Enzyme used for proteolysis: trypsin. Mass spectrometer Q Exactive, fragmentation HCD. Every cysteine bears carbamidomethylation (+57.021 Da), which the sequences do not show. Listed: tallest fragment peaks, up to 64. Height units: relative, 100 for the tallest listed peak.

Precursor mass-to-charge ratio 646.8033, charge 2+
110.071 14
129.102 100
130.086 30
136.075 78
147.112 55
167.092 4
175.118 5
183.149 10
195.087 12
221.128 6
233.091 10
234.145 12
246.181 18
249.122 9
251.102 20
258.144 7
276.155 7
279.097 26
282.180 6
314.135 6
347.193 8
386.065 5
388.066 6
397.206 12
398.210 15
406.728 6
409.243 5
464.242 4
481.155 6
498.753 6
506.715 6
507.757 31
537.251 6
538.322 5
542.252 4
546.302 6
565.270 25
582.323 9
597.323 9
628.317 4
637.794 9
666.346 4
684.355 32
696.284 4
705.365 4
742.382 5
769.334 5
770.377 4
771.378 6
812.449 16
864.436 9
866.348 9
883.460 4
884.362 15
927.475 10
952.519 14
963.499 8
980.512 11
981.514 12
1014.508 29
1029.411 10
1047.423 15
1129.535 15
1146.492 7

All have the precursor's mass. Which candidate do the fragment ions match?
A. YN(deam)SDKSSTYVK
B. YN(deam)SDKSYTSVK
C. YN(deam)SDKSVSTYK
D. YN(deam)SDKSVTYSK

It's A: YN(deam)SDKSSTYVK. Tally of matched b and y ions: 19 for A, 17 for B, 15 for C and 17 for D.

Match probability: 0.99
Explained peaks: {"y1-H2O": 129.10, "y1-NH3": 130.09, "imm(Y)": 136.08, "y1": 147.11, "y2": 246.18, "a2": 251.10, "b2": 279.10, "y7-NH3 2+": 398.21, "y7 2+": 406.73, "y3": 409.24, "y8 2+": 464.24, "b4": 481.16, "y9-H2O 2+": 498.75, "y9 2+": 507.76, "y10 2+": 565.27, "y5": 597.32, "prec-H2O 2+": 637.79, "y6-H2O": 666.35, "y6": 684.36, "b6": 696.28, "y7": 812.45, "b8-H2O": 866.35, "b8": 884.36, "y8": 927.48, "y9": 1014.51, "b9-H2O": 1029.41, "b9": 1047.42, "y10": 1129.54, "b10": 1146.49}